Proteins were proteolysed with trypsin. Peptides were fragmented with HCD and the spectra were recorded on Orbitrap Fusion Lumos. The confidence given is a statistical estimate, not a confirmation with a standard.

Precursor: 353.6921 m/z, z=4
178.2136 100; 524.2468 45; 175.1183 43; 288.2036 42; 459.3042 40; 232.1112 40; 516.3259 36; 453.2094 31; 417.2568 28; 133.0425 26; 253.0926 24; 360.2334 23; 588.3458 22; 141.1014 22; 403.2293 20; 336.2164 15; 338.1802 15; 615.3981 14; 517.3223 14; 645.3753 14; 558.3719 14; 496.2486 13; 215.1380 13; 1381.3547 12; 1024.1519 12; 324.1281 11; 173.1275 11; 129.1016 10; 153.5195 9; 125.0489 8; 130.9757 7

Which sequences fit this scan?
SLHDALC[+57.0215]VVK[+114.0429]R
Estimated confidence: 99%

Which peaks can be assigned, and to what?
m/z 524.2468: b5
m/z 175.1183: y1
m/z 516.3259: y3
m/z 453.2094: b4
m/z 417.2568: y2
m/z 133.0425: imm. C(cam)
m/z 338.1802: b3
m/z 615.3981: y4
m/z 496.2486: a5
m/z 324.1281: HDA internal
m/z 173.1275: a2

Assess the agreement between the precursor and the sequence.
Error -0.6 ppm vs. calculated m/z 353.6923.

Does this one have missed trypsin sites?
No missed sites.

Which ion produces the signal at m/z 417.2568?
The identity of the m/z 417.2568 peak is y2: the last 2 residues (KR), charge 1+.

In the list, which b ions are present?
b3, b4 and b5.